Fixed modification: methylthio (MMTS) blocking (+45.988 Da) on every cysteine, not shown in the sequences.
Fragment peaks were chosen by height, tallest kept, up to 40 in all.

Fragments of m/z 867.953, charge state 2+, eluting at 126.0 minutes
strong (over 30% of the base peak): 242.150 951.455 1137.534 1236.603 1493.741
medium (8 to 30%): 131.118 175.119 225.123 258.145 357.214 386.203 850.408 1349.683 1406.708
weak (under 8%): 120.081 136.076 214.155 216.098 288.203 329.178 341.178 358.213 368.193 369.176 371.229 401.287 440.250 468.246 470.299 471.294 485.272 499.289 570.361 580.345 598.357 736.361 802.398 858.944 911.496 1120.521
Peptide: LQSGLVWTNCWLIR
Probability correct: 90%
Mods: only the fixed ones; Formula: C79H123N21O19S2; Theoretical neutral mass: 1733.8746 Da; Matched intensity: 88%; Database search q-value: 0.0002; Protein match: 2-aminomuconic semialdehyde dehydrogenase (Aldh8a1, D3ZXY4); Neutral mass: 1733.891 Da; Residues whose order the peaks leave open: L1-Q2, C10-W11
Interpreted peaks:
- y(1), 175.119
- y(2), 288.203
- y(3), 401.287
- y(5), 736.361
- y(6), 850.408
- y(7), 951.455
- y(8), 1137.534
- y(9), 1236.603
- y(10), 1349.683
- y(11), 1406.708
- y(12), 1493.741
- b(2), 242.150
- b(3), 329.178
- b(4), 386.203
- b(5), 499.289
- b(6), 598.357
- y(13)-H2O 2+, 802.398
- b(2)-NH3, 225.123
- b(4)-H2O, 368.193
- b(4)-NH3, 369.176
- b(6)-H2O, 580.345
- a(2), 214.155
- a(5), 471.294
- a(6), 570.361
- parent-H2O 2+, 858.944
- int QS, 216.098
- int SGL, 258.145
- int SGLV, 357.214

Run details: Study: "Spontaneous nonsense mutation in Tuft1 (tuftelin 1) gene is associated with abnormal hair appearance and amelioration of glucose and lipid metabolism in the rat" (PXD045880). The specimen is from Rattus norvegicus. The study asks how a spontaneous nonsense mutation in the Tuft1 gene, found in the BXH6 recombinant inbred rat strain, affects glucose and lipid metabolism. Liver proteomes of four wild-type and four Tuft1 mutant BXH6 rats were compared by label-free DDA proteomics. Experimental condition: strain: BXH6 recombinant inbred; material: liver; genotype: Tuft1 nonsense mutant. Proteins were subjected to digestion with trypsin. Mass spectrometer Orbitrap Exploris 480, fragmentation HCD.